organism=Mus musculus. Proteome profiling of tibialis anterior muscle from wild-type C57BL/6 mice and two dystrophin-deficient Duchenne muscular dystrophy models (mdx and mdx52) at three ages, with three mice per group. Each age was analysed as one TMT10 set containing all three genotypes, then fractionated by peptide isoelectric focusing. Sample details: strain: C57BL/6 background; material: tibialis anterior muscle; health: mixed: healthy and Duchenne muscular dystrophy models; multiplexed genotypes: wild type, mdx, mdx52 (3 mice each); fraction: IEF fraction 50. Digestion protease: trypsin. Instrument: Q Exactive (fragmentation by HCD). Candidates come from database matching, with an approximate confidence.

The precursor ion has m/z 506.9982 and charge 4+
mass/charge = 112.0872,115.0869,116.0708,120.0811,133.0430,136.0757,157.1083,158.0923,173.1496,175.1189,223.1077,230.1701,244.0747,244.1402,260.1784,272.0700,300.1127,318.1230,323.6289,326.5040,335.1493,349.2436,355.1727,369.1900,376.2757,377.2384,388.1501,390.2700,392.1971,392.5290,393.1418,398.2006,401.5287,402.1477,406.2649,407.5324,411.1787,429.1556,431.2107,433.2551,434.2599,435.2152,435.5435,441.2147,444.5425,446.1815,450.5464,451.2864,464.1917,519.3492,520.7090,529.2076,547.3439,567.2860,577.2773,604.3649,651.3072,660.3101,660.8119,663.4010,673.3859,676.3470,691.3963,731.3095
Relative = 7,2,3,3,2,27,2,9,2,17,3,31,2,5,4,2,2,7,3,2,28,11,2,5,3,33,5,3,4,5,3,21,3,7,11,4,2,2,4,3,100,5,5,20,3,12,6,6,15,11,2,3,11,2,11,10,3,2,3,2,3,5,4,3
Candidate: [TMT6plex]-FGIGSYLQSEVIEC[Carbamidomethyl]R + a potassium ion in place of a proton (+37.956 Da) (site open) (fairly confident)
From protein: Titin (Ttn, A2ASS6)
Protein's organism: Mus musculus
Annotated peaks: 112.0872 R-NH3 immonium; 120.0811 F immonium; 133.0430 C(cam) immonium; 136.0757 Y immonium; 157.1083 y1-H2O; 158.0923 y1-NH3; 175.1189 y1; 230.1701 tag ion; 318.1230 y2-NH3; 335.1493 y2; 349.2436 a1; 377.2384 b1; 406.2649 a2; 434.2599 b2; 446.1815 y3-H2O; 464.1917 y3; 519.3492 a3; 547.3439 b3; 577.2773 y4; 604.3649 b4; 663.4010 a5; 673.3859 b5-H2O; 676.3470 y5; 691.3963 b5; 731.3095 y12-NH3^2